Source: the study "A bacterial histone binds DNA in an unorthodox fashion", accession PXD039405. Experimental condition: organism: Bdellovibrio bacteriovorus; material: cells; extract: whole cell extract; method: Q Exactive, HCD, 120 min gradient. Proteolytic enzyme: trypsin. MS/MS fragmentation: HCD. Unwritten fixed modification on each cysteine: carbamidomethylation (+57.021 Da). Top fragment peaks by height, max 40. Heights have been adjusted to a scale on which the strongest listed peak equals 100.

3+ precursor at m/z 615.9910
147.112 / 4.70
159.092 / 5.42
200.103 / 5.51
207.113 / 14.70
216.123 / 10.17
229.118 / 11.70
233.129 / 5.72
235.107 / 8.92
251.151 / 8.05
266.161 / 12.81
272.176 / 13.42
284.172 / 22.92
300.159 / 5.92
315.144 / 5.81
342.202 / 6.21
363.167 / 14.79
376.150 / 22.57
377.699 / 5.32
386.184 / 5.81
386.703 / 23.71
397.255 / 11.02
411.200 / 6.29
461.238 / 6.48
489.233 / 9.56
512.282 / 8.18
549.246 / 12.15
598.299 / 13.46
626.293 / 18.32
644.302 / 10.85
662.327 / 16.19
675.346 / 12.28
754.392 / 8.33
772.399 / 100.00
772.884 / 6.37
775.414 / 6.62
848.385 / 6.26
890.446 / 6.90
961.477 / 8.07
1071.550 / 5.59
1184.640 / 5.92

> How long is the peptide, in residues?
Residues: 15.

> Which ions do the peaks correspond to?
y1 +K 147.112, y2 +H 284.172, y3 +L 397.255, y4 +D 512.282, y5 +Y 675.346, y6 +P 772.399, y6++ 386.703, y9 +DAI 1071.550, y10 +L 1184.640, b2 +YA 235.107, b3 +Q 363.167, b4 +W 549.246, b5 +I 662.327, b6 +L 775.414, b7 +D 890.446, b8 +A 961.477, y2-H2O 266.161, y6-H2O 754.392, y6-H2O++ 377.699, a2 207.113, internal AQ 200.103, internal LD 229.118, internal LH 251.151, internal QW 315.144, internal ILD 342.202, internal PYD 376.150, internal AQW 386.184, internal IPYD 489.233, internal PYDLH 626.293, imm. W 159.092

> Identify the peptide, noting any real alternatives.
- YAQWILDAIPYDLHK: 0.99

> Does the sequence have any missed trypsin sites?
Count: 0.